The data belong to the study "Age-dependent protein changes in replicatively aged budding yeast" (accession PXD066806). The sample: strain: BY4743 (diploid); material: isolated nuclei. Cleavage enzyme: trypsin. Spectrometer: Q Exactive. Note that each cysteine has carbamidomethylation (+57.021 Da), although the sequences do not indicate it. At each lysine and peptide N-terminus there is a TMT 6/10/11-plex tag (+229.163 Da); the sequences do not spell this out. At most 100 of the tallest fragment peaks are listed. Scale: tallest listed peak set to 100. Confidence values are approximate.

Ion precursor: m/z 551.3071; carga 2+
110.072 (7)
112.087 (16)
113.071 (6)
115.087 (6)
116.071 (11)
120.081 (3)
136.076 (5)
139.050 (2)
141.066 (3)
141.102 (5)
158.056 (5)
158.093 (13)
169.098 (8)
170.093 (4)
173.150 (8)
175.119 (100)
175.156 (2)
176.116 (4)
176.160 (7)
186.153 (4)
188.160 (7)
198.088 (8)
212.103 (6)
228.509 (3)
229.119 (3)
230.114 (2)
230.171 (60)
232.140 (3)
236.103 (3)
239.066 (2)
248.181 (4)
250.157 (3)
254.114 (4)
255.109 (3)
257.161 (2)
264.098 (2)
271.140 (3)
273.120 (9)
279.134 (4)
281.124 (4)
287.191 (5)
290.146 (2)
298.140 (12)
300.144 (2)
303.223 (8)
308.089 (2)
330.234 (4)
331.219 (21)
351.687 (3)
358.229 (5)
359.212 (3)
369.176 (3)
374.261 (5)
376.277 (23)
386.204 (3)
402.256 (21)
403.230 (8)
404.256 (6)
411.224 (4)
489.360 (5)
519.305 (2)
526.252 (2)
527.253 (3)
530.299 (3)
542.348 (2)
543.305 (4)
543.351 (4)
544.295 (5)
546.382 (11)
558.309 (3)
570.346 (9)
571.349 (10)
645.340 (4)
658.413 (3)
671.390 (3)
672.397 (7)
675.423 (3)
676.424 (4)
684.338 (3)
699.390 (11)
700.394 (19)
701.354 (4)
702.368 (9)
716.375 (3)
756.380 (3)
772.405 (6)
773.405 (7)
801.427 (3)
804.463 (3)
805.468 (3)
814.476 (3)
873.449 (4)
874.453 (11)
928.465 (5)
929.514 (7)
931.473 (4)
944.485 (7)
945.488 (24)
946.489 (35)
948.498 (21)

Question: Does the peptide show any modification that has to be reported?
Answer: No, none to report.

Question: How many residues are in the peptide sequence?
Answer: The peptide has 8 residues.

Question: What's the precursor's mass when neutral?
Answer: The calculation (m/z − 1.00728) × 2 returns 1100.600 Da.

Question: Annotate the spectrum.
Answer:
175.119,y1+
230.171,intact tag
402.256,b2+
331.219,b1+
112.087,imm R-NH3
158.093,y1-NH3+
298.140,PAE internal
699.390,b5+
570.346,b4+
273.120,y2-NH3+
303.223,a1+
403.230,y3+
374.261,a2+
411.224,PAEI internal
671.390,a5+
369.176,APAE internal
386.204,y7++
290.146,y2+
542.348,a4+
526.252,PAEID internal

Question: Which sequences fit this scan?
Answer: TAPAEIDR
ID confidence: near certain
Competing matches: none

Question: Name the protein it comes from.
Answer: Pyruvate decarboxylase isozyme 1 (PDC1, P06169), residues 144 to 151.

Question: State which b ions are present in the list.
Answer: b1, b2, b4 and b5.